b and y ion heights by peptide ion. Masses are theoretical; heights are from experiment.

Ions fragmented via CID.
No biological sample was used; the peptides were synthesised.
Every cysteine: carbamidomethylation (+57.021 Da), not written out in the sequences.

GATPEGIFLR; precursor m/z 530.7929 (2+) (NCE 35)
(230.11,11%) = b3
(288.20,2%) = y2
(416.24,100%) = y7++
(435.27,15%) = y3
(466.76,36%) = y8++
(513.23,4%) = b6
(605.38,6%) = y5
(626.31,9%) = b7
(734.42,6%) = y6
(831.47,40%) = y7
(886.47,2%) = b9

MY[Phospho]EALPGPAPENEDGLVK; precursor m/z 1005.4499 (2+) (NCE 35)
(375.08,4%) = b2
(416.29,2%) = y4
(504.12,5%) = b3
(531.31,2%) = y5
(575.16,15%) = b4
(584.80,2%) = y11++
(660.36,6%) = y6
(661.83,1%) = y13++
(688.24,23%) = b5
(718.38,2%) = y14++
(774.40,3%) = y7
(785.29,2%) = b6
(818.41,1%) = y16++
(842.32,2%) = b7
(903.44,2%) = y8
(939.37,1%) = b8
(1071.53,1%) = y10
(1107.46,1%) = b10
(1168.58,3%) = y11
(1225.61,3%) = y12
(1322.66,100%) = y13
(1435.74,4%) = y14
(1479.59,1%) = b13
(1506.78,2%) = y15
(1594.61,1%) = b14
(1863.79,2%) = b17

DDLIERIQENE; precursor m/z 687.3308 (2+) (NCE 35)
(231.06,1%) = b2
(262.10,14%) = y2
(344.15,23%) = b3
(371.69,1%) = b6++
(391.15,18%) = y3
(428.23,1%) = b7++
(457.23,17%) = b4
(492.26,3%) = b8++
(515.76,2%) = y8++
(519.20,27%) = y4
(556.78,9%) = b9++
(572.30,7%) = y9++
(586.27,10%) = b5
(613.80,34%) = b10++
(629.82,2%) = y10++
(632.29,10%) = y5
(742.37,20%) = b6
(788.39,16%) = y6
(855.46,72%) = b7
(917.43,39%) = y7
(983.52,100%) = b8
(1030.52,13%) = y8
(1112.56,56%) = b9
(1226.60,6%) = b10

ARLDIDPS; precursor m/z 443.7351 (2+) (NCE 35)
(203.10,59%) = y2
(228.15,1%) = b2
(318.13,13%) = y3
(391.21,23%) = b7++
(408.22,2%) = y7++
(431.21,1%) = y4
(456.26,1%) = b4
(569.34,18%) = b5
(659.32,2%) = y6
(684.37,100%) = b6

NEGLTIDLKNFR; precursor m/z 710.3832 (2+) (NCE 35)
(244.09,16%) = b2
(301.11,27%) = b3
(322.19,5%) = y2
(396.72,4%) = y6++
(414.20,7%) = b4
(436.23,27%) = y3
(453.26,5%) = y7++
(503.79,15%) = y8++
(515.25,7%) = b5
(560.33,9%) = y9++
(564.33,31%) = y4
(588.84,93%) = y10++
(623.33,6%) = b11++
(628.33,11%) = b6
(653.36,43%) = y11++
(677.41,70%) = y5
(743.36,12%) = b7
(792.44,73%) = y6
(856.44,6%) = b8
(905.52,46%) = y7
(984.54,7%) = b9
(1006.57,100%) = y8
(1098.58,5%) = b10
(1119.65,14%) = y9
(1176.67,22%) = y10
(1245.65,4%) = b11

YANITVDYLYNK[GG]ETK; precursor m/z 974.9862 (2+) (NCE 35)
(349.15,14%) = b3
(377.20,4%) = y3
(462.23,15%) = b4
(563.28,9%) = b5
(586.80,5%) = y8++
(619.34,13%) = y4
(644.31,20%) = y9++
(662.35,8%) = b6
(693.85,3%) = y10++
(733.38,45%) = y5
(744.37,9%) = y11++
(777.38,20%) = b7
(800.91,9%) = y12++
(851.41,6%) = b13++
(857.94,25%) = y13++
(893.45,8%) = y14++
(896.45,75%) = y6
(901.93,7%) = b14++
(940.44,19%) = b8
(1009.53,42%) = y7
(1053.53,13%) = b9
(1172.59,54%) = y8
(1216.59,11%) = b10
(1287.62,100%) = y9
(1330.63,4%) = b11
(1386.69,46%) = y10
(1487.74,71%) = y11
(1572.77,9%) = b12
(1600.82,6%) = y12
(1701.81,8%) = b13
(1802.86,2%) = b14

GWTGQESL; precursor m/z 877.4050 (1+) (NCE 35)
(345.16,6%) = b3
(348.18,3%) = y3
(402.18,5%) = b4
(476.24,6%) = y4
(530.24,21%) = b5
(533.26,14%) = y5
(634.30,100%) = y6
(659.28,78%) = b6
(746.31,62%) = b7
(820.38,1%) = y7

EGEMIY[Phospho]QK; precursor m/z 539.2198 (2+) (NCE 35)
(275.17,9%) = y2
(316.11,4%) = b3
(381.67,11%) = y5++
(446.19,3%) = y6++
(447.15,2%) = b4
(518.20,100%) = y3
(560.24,4%) = b5
(631.29,43%) = y4
(762.33,19%) = y5
(931.33,2%) = b7

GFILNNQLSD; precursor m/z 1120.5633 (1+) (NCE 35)
(431.27,4%) = b4
(462.22,2%) = y4
(576.26,15%) = y5
(659.35,6%) = b6
(690.31,24%) = y6
(787.41,41%) = b7
(803.39,28%) = y7
(900.49,100%) = b8
(916.47,30%) = y8
(987.53,59%) = b9

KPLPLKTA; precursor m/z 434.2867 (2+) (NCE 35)
(191.10,31%) = y2
(226.15,13%) = b2
(319.20,6%) = y3
(321.71,20%) = y6++
(339.24,33%) = b3
(370.24,26%) = y7++
(389.76,65%) = b7++
(529.33,48%) = y5
(549.38,19%) = b5
(642.42,20%) = y6
(677.47,100%) = b6
(739.47,52%) = y7

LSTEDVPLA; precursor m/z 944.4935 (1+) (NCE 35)
(300.19,11%) = y3
(399.26,5%) = y4
(514.29,16%) = y5
(546.24,4%) = b5
(645.31,100%) = b6
(742.36,2%) = b7
(744.38,2%) = y7
(855.45,21%) = b8

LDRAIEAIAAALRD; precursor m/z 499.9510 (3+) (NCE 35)
(273.16,1%) = y5++
(290.15,7%) = y2
(308.67,7%) = y6++
(365.22,3%) = y7++
(385.22,6%) = b3
(400.73,2%) = y8++
(403.23,21%) = y3
(441.76,31%) = b8++
(456.26,100%) = b4
(465.26,3%) = y9++
(474.27,29%) = y4
(477.27,51%) = b9++
(512.79,16%) = b10++
(545.30,30%) = y5
(548.31,20%) = b11++
(569.34,2%) = b5
(604.85,12%) = b12++
(616.34,22%) = y6
(635.37,1%) = y12++
(682.90,69%) = b13++
(692.88,1%) = y13++
(698.38,2%) = b6
(729.43,2%) = y7
(769.42,8%) = b7
(882.50,5%) = b8

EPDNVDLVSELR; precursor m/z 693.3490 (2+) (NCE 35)
(227.10,3%) = b2
(288.20,14%) = y2
(358.72,2%) = y6++
(416.23,4%) = y7++
(417.25,10%) = y3
(456.17,2%) = b4
(465.77,3%) = y8++
(504.28,98%) = y4
(522.79,5%) = y9++
(555.24,8%) = b5
(580.30,18%) = y10++
(603.35,45%) = y5
(628.83,6%) = y11++
(670.27,11%) = b6
(716.43,25%) = y6
(783.35,3%) = b7
(831.46,100%) = y7
(882.42,12%) = b8
(930.53,11%) = y8
(969.45,4%) = b9
(1044.57,3%) = y9
(1098.49,3%) = b10
(1159.60,5%) = y10
(1211.58,4%) = b11
(1256.65,2%) = y11

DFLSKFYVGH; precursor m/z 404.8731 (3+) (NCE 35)
(156.08,2%) = y1
(263.10,12%) = b2
(312.17,4%) = y3
(376.19,4%) = b3
(419.22,16%) = y7++
(475.23,3%) = y4
(475.76,100%) = y8++
(622.30,1%) = y5